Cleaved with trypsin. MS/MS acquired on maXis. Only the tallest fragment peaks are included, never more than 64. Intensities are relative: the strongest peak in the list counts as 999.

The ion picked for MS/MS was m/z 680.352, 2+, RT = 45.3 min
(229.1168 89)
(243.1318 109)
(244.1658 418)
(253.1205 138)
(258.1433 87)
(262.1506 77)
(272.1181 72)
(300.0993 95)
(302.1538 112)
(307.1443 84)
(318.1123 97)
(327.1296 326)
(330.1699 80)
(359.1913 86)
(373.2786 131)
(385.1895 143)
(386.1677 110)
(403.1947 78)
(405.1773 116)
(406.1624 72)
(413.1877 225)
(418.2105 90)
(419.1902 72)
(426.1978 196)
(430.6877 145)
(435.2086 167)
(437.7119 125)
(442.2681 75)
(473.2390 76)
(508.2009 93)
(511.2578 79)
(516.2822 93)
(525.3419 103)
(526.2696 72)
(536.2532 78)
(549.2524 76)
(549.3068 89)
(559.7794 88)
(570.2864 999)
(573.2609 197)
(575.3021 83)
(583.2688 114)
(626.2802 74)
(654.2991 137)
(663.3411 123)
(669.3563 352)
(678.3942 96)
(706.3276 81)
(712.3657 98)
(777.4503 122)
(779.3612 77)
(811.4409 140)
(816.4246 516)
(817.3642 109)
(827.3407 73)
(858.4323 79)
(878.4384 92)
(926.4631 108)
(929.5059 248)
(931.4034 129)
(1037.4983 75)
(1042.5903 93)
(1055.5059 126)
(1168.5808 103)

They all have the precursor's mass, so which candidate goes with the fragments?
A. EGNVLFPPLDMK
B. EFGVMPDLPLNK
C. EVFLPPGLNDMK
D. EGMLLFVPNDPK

Option: D; peptide: EGMLLFVPNDPK. b and y ions matched to peaks: 0 for A, 0 for B, 1 for C and 9 for D.

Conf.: 0.99
Peak assignments: y2 at 244.1658; y3 at 359.1913; y4 at 473.2390; y5 at 570.2864; y6 at 669.3563; y7 at 816.4246; y8 at 929.5059; y9 at 1042.5903; b3 at 318.1123; b3-H2O at 300.0993; b4-H2O at 413.1877; b5-H2O at 526.2696; internal-GML at 302.1538; internal-PND at 327.1296; internal-VPND at 426.1978